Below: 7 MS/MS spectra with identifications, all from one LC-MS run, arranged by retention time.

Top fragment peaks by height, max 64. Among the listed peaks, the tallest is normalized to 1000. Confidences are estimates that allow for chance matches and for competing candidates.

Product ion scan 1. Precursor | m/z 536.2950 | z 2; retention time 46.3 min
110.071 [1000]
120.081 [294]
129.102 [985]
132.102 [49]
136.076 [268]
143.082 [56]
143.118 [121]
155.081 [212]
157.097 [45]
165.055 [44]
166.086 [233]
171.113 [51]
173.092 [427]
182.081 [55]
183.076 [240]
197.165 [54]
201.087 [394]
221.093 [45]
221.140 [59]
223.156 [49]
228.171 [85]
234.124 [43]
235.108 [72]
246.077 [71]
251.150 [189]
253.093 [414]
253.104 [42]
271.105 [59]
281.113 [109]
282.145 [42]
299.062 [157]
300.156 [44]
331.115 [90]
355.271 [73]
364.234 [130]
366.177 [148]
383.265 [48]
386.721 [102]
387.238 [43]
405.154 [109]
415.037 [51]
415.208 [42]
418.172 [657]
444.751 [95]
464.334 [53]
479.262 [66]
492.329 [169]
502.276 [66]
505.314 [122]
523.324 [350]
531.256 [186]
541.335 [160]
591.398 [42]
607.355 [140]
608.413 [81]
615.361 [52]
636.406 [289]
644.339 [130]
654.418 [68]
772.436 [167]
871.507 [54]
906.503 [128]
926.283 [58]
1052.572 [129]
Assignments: 110.071 (immonium H); 418.172 (y3); 173.092 (a2); 253.093 (int HD); 201.087 (b2); 523.324 (b5-H2O); 120.081 (immonium F); 636.406 (b6-H2O); 183.076 (b2-H2O); 166.086 (y1); 251.150 (int IH); 531.256 (y4); 492.329 (int KIIH); 772.436 (y6); 541.335 (b5); 366.177 (int IHD); 364.234 (int IIH); 644.339 (y5); 906.503 (b8); 143.118 (int AV-CO); 281.113 (y2); 386.721 (y6^2); 444.751 (b8-H2O^2); 228.171 (int VK); 355.271 (int KII); 654.418 (b6); 479.262 (int IIHD); 871.507 (y7); 171.113 (int AV); 223.156 (int IH-CO); 300.156 (b3); 387.238 (b7-H2O^2); 282.145 (b3-H2O)
Best hit: EAVKIIHDF [firm]
Calculated monoisotopic mass: 1070.5760 Da; Matched intensity: 66%; Protein: Replication protein A 14 kDa subunit (RPA3, P35244); Protein positions: 101-109; Organism: Homo sapiens

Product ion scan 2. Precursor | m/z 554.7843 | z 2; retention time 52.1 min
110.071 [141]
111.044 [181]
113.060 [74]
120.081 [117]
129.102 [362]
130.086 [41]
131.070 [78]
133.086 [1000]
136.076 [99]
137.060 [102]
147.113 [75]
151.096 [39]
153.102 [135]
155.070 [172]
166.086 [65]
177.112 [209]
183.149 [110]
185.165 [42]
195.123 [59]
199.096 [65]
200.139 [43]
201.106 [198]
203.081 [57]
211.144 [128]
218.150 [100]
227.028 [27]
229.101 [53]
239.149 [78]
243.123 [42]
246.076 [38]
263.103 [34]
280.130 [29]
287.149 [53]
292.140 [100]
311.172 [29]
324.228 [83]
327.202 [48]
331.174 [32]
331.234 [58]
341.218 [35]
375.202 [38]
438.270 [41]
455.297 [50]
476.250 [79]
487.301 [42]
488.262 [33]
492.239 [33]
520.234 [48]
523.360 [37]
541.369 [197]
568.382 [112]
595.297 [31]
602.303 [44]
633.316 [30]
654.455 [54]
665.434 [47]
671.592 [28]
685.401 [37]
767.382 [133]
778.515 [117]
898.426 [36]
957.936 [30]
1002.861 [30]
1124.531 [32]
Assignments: 110.071 (immonium H); 767.382 (y7); 211.144 (b2); 120.081 (immonium F); 183.149 (a2); 476.250 (y4); 166.086 (y1); 898.426 (y8); 263.103 (y2-NH3); 633.316 (b6); 280.130 (y2)
Best hit: IPMPGHPVNF [firm]
Calculated monoisotopic mass: 1107.5535 Da; Matched intensity: 16%; Protein: Ubiquitin-like modifier-activating enzyme ATG7 (ATG7, O95352); Protein positions: 437-446; Organism: Homo sapiens

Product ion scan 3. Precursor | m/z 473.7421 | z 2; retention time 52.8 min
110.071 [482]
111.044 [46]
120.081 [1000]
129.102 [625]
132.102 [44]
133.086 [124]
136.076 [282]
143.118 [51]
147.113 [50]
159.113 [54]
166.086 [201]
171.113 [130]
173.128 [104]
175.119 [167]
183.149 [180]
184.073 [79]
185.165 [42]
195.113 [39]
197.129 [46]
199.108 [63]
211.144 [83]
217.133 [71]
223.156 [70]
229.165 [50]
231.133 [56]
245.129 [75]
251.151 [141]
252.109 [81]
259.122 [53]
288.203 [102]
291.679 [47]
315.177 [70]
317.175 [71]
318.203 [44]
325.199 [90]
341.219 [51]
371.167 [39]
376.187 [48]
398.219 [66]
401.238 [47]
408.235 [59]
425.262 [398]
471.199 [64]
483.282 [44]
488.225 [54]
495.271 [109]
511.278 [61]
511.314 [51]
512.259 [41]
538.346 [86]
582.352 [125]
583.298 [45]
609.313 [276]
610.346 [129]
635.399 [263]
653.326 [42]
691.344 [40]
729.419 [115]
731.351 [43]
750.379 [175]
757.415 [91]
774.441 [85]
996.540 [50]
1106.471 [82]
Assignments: 120.081 (immonium F); 110.071 (immonium H); 609.313 (int PFIHN); 166.086 (y1); 171.113 (a2); 495.271 (int PFIH); 398.219 (int FIH); 471.199 (y4-NH3); 199.108 (b2); 488.225 (y4); 731.351 (y6-NH3); 512.259 (int FIHN)
Best hit: TPFIHNAF [good]
Calculated monoisotopic mass: 945.4709 Da; Matched intensity: 33%; Protein: DNA ligase 4 (LIG4, P49917); Protein positions: 312-319; Organism: Homo sapiens

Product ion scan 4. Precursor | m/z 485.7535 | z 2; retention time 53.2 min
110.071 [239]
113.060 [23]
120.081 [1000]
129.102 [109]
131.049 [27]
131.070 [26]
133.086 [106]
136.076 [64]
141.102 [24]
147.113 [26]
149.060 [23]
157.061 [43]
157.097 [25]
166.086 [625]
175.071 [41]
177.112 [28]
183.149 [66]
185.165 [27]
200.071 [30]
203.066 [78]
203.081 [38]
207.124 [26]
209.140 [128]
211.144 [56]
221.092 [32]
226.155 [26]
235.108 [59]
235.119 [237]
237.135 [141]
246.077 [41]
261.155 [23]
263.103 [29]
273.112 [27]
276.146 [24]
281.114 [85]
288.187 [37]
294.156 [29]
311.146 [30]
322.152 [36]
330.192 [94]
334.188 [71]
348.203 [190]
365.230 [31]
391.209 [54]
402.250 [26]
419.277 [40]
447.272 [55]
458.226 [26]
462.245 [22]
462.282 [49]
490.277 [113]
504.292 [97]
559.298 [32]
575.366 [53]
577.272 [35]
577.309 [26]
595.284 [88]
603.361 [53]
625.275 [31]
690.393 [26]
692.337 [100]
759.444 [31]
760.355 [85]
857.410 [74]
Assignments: 120.081 (immonium F); 166.086 (y1); 110.071 (immonium H); 235.119 (int PH); 348.203 (b3); 237.135 (int HV); 209.140 (int HV-CO); 490.277 (int PHVGV); 129.102 (int VG-CO); 504.292 (b5); 330.192 (b3-H2O); 281.114 (y2); 760.355 (y7); 203.066 (int SD); 857.410 (y8); 334.188 (int PHV); 183.149 (a2); 211.144 (b2); 447.272 (b4); 391.209 (int PHVG); 603.361 (b6); 575.366 (a6); 175.071 (int SD-CO); 419.277 (a4); 263.103 (y2-H2O); 294.156 (int HVG); 577.309 (int PHVGVS); 690.393 (b7); 207.124 (int PH-CO); 157.097 (int VG)
Best hit: LPHVGVSDF [firm]
Calculated monoisotopic mass: 969.4920 Da; Matched intensity: 75%; Protein: DNA-directed RNA polymerase II subunit RPB2 (POLR2B, P30876); Protein positions: 348-356; Organism: Homo sapiens

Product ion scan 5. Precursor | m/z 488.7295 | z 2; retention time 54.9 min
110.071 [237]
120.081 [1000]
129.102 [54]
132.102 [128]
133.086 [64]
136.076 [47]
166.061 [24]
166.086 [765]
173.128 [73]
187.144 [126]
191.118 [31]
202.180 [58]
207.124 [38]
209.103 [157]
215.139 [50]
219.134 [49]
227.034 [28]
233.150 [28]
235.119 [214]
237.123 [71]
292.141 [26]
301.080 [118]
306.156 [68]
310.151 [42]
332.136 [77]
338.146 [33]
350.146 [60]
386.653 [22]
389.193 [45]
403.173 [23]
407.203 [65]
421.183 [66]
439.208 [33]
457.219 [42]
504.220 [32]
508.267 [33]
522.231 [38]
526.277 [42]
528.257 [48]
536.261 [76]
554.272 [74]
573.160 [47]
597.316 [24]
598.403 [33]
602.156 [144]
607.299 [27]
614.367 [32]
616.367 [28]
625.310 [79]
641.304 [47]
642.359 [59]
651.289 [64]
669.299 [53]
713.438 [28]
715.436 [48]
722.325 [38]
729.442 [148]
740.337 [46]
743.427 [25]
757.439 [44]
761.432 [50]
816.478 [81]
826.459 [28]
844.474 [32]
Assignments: 120.081 (immonium F); 166.086 (y1); 110.071 (immonium H); 235.119 (int PH); 209.103 (int HA); 625.310 (int PHATFA); 332.136 (b3-H2O); 554.272 (int PHATF); 237.123 (y2); 306.156 (int PHA); 421.183 (b4); 407.203 (int PHAT); 651.289 (b6-H2O); 350.146 (b3); 669.299 (b6); 641.304 (a6); 740.337 (b7); 310.151 (int HAT); 457.219 (int HATF); 207.124 (int PH-CO); 722.325 (b7-H2O); 522.231 (b5); 504.220 (b5-H2O); 292.141 (int HAT-H2O); 403.173 (b4-H2O)
Best hit: DPHATFAAF [firm]
Calculated monoisotopic mass: 975.4450 Da; Matched intensity: 62%; Protein: DnaJ homolog subfamily B member 4 (DNAJB4, Q9UDY4); Protein positions: 93-101; Organism: Homo sapiens

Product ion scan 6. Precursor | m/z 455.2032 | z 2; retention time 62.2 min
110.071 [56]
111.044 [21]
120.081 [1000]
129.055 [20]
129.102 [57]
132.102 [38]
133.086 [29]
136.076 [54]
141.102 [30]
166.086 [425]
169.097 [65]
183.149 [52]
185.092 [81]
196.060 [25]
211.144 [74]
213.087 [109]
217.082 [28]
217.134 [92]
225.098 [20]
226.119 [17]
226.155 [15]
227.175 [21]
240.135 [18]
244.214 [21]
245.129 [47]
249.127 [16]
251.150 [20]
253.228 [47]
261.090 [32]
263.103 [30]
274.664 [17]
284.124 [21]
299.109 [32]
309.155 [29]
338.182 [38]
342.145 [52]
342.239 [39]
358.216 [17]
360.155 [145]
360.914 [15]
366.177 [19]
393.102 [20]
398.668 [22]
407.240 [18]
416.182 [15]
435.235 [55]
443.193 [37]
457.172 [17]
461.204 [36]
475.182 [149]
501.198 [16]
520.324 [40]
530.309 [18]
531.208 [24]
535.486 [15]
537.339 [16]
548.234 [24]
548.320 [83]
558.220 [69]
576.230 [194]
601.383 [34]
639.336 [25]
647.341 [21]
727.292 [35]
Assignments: 120.081 (immonium F); 166.086 (y1); 576.230 (b5); 475.182 (b4); 360.155 (b3); 213.087 (b2); 217.134 (int PF-CO); 185.092 (a2); 558.220 (b5-H2O); 169.097 (int PA); 342.145 (b3-H2O); 245.129 (int PF); 461.204 (int PFDT); 263.103 (int FD); 141.102 (int PA-CO); 217.082 (int DT); 548.234 (a5); 457.172 (b4-H2O)
Best hit: DPFDTPAF [firm]
Calculated monoisotopic mass: 908.3916 Da; Matched intensity: 65%; Protein: Nardilysin (NRDC, O43847); Protein positions: 418-425; Organism: Homo sapiens

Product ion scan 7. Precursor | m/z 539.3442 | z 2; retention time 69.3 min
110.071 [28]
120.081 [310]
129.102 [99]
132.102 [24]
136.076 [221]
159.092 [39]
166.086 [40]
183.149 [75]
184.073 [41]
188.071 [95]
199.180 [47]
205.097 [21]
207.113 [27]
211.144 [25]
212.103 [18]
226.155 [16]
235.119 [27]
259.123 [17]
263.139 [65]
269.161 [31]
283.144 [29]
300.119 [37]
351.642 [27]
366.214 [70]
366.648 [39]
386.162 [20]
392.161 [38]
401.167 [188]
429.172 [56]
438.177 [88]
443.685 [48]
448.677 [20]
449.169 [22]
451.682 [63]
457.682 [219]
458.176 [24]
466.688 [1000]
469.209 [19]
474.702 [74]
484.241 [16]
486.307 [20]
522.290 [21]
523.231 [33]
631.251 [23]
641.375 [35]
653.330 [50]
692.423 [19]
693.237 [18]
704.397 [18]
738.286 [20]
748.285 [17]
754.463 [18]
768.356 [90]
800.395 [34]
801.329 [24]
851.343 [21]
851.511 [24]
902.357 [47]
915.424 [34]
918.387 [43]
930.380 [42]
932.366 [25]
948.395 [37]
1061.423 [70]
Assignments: 120.081 (immonium F); 366.214 (y3); 199.180 (a2); 641.375 (y5); 269.161 (y2); 110.071 (immonium H); 132.102 (y1); 851.511 (y7); 754.463 (y6)
Best hit: ILPIKFPHL [good]
Calculated monoisotopic mass: 1076.6746 Da; Matched intensity: 14%

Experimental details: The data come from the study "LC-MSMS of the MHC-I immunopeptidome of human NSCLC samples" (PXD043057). Sample from Homo sapiens. Proteogenomic study of the MHC class I immunopeptidome of primary non-small cell lung cancer tumors, using sample-specific RNA-seq databases to identify MHC I-associated peptides and classify them as mutated or unmutated tumor antigens. All runs are tumor samples from individual patients, some injected twice, with no treatment or control groups. Recorded for this sample: material: lung tumor tissue; clinical group: non-small cell lung carcinoma; extract: MHC class I immunoprecipitation (W6/32), eluted peptides. No enzymatic digestion preceded the measurement of these peptides. Data acquired on orbitrap.